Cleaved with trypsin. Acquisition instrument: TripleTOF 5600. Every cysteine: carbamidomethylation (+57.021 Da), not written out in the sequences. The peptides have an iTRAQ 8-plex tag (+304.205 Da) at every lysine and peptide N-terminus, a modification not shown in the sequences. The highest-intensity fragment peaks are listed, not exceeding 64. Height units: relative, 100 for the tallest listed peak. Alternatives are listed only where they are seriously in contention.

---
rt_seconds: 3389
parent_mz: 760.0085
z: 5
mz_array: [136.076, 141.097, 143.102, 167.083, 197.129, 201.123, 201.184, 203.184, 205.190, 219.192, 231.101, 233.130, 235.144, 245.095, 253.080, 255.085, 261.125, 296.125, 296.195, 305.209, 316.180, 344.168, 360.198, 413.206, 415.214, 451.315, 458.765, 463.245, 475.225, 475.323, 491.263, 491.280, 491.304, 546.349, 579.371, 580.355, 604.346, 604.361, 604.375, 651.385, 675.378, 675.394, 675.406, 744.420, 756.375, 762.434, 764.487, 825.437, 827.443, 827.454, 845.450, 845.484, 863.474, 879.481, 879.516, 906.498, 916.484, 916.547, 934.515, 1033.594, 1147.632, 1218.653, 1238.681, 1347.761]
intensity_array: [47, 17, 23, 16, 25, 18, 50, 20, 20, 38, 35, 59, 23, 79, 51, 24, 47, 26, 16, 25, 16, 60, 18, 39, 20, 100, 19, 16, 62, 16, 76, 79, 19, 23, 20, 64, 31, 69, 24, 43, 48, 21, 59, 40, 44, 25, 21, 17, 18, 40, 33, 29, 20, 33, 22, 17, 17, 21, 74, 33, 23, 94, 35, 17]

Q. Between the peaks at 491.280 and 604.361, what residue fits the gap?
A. Subtraction gives 113.081, which matches the residue mass of leucine or isoleucine (L/I) (113.084).

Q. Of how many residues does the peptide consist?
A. A total of 30 residues.

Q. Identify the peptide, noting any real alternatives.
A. GELASTAVNAPM[+15.9949]VPSEVLTELQPYVDLAEK - 98%

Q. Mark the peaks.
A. [(136.076, "imm Y"), (413.206, "int. VPSE"), (451.315, "y1"), (491.280, "b2"), (580.355, "y2"), (604.361, "b3"), (651.385, "y3"), (675.378, "y9-NH3²⁺"), (675.394, "b4"), (744.420, "b5-H2O"), (762.434, "b5"), (764.487, "y4"), (845.484, "b6-H2O"), (863.474, "b6"), (879.516, "y5"), (934.515, "b7"), (1033.594, "b8"), (1147.632, "b9"), (1218.653, "b10"), (1238.681, "y8")]

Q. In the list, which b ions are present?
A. b2, b3, b4, b5, b6, b7, b8, b9 and b10.

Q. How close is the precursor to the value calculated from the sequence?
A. By calculation the m/z is 760.0095, which means an error of -1.4 ppm.

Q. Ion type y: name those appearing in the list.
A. y1, y2, y3, y4, y5 and y8.

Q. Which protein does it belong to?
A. D-3-phosphoglycerate dehydrogenase (Ahy_B09g099960, A0A444XV99), residues 361 to 390; the same sequence is also encoded elsewhere (other genes: 1).